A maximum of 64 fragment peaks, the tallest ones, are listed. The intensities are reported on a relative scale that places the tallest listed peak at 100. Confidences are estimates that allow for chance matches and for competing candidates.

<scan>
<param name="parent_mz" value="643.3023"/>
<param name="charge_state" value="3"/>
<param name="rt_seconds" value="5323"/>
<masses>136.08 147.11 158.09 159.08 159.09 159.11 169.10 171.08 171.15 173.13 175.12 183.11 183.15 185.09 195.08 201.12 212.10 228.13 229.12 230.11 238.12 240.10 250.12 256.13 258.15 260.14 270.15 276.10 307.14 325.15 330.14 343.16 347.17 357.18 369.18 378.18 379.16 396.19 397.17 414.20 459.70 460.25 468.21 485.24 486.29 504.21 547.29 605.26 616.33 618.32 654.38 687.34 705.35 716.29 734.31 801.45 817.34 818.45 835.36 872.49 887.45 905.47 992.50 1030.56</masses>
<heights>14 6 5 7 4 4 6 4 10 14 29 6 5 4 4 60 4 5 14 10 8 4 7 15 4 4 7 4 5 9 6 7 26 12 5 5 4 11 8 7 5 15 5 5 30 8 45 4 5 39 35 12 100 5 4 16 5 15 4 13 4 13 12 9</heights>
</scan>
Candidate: DIQM(+15.99)TQ(+0.98)TTSSLSASLGDR
How sure: secure, 99%
Next best: none close
Modified residues: oxidation on M4 and deamidation on Q6
Chemical formula: C76H130N22O34S
Precursor mass error: +0.5 ppm
Explained intensity: 57%
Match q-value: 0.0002
Peak annotations:
705.35 → y_7
201.12 → a_2
547.29 → y_5
618.32 → y_6
175.12 → y_1
347.17 → y_3
460.25 → y_4
818.45 → y_8
229.12 → b_2
905.47 → y_9
357.18 → b_3
992.50 → y_10
687.34 → y_7-H2O
504.21 → b_4
159.08 → SA internal
330.14 → y_3-NH3
716.29 → b_6-H2O
817.34 → b_7-H2O
158.09 → y_1-NH3
258.15 → SLG internal
835.36 → b_7
734.31 → b_6
276.10 → QM(+15.99) internal
605.26 → b_5

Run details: Peptides were generated by digestion with trypsin. Spectra were recorded on Q Exactive HF using HCD fragmentation.